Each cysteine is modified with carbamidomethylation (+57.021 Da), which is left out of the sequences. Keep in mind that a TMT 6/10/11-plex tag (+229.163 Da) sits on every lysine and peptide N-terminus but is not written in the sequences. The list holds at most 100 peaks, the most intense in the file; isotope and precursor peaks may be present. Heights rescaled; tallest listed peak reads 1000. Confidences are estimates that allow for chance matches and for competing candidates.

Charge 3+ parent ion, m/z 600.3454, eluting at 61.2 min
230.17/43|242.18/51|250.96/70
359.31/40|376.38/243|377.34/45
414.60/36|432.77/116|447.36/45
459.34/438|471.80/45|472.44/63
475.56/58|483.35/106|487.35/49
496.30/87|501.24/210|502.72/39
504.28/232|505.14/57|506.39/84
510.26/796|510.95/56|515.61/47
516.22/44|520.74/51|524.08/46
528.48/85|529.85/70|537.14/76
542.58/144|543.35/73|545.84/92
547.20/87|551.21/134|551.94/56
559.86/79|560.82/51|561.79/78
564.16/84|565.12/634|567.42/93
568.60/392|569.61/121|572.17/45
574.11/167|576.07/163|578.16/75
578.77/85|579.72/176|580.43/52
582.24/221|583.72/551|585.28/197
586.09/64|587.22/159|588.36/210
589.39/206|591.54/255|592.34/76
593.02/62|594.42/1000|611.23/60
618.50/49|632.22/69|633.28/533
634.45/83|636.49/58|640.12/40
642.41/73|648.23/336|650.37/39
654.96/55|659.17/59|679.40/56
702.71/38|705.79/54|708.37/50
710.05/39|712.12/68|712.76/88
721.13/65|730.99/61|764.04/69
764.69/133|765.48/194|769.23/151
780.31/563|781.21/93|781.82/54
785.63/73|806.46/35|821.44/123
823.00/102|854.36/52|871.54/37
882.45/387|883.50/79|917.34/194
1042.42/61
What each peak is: 504.28 -> y2 +QK, 633.28 -> y3 +E, 780.31 -> y4 +F, 917.34 -> y5 +H, 459.34 -> y5^2+, 708.37 -> y10^2+, 483.35 -> b3 +GPV, 611.23 -> b4 +Q, 769.23 -> b6 +GT, 882.45 -> b7 +I, 510.26 -> b8^2+ +H, 583.72 -> b9^2+ +F, 648.23 -> b10^2+ +E, 712.76 -> b11^2+ +Q, 432.77 -> b7-18^2+, 501.24 -> b8-18^2+, 594.42 -> precursor-18^3+, 505.14 -> y2 13C, 634.45 -> y3 13C, 781.21 -> y4 13C, 883.50 -> b7 13C
Peptide: GPVQGTIHFEQK
Assignment confidence: 99%
Formula: C76[13C]8H133N19[15N]2O22; Calculated monoisotopic mass: 1798.0143 Da; Mass error: +0.0 ppm; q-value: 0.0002; From protein: Superoxide dismutase [Cu-Zn] (Sod1, P08228); Location: 13-24; Organism: Mus musculus; Cleavage: one end was not made by the enzyme; Residues the ladder does not order: G1-P2, G5-T6

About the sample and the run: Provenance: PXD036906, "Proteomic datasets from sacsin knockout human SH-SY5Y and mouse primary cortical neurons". Sample from Mus musculus. Digestion: trypsin. MS/MS fragmentation: CID. The fragment scans are low resolution (about ±0.5 m/z).